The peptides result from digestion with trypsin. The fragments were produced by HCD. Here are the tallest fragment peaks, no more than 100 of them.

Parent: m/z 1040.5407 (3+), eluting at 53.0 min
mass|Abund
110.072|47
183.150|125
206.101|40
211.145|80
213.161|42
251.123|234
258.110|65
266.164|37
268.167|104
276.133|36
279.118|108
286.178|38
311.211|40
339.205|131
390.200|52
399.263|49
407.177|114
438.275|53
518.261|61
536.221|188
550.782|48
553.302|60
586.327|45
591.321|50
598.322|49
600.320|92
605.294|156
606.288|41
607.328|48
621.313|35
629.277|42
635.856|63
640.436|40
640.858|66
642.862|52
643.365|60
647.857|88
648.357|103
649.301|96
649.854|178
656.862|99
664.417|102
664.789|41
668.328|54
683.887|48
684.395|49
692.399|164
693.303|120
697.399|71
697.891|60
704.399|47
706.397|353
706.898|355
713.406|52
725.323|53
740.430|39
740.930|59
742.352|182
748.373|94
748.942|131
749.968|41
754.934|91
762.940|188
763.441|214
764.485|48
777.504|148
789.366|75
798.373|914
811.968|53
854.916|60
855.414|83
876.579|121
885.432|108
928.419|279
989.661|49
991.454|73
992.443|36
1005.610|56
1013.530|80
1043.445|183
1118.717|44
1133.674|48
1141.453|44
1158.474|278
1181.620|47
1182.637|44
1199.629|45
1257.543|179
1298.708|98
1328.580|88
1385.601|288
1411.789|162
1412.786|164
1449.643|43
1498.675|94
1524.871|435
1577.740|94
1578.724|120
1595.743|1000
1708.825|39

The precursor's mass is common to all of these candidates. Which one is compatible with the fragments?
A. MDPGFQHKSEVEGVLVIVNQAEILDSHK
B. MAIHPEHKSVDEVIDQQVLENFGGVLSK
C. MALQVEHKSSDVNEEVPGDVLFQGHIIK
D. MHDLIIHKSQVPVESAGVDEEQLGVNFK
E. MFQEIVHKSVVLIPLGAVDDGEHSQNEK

E.

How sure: almost certain
Explained peaks:
390.200 → y3
518.261 → y4
605.294 → y5
742.352 → y6
928.419 → y8
1043.445 → y9
1158.474 → y10
1257.543 → y11
629.277 → y11++
1328.580 → y12
664.789 → y12++
1385.601 → y13
693.303 → y13++
1498.675 → y14
1595.743 → y15
798.373 → y15++
1708.825 → y16
854.916 → y16++
279.118 → b2
407.177 → b3
536.221 → b4
649.301 → b5
748.373 → b6
885.432 → b7
1013.530 → b8
550.782 → b9++
1199.629 → b10
600.320 → b10++
1298.708 → b11
649.854 → b11++
1411.789 → b12
706.397 → b12++
1524.871 → b13
762.940 → b13++
725.323 → y6-NH3
1141.453 → y10-NH3
1577.740 → y15-H2O
1578.724 → y15-NH3
789.366 → y15-H2O++
1181.620 → b10-H2O
251.123 → a2
621.313 → a5
183.150 → internal IP-CO
211.145 → internal IP
213.161 → internal IV
258.110 → internal QE
266.164 → internal HK
268.167 → internal PLG
286.178 → internal SVV
339.205 → internal PLGA
399.263 → internal SVVL
438.275 → internal PLGAV
553.302 → internal PLGAVD
110.072 → immonium H
706.898 → b12++ M+1
763.441 → b13++ M+1
855.414 → y16++ M+1
1412.786 → b12 M+1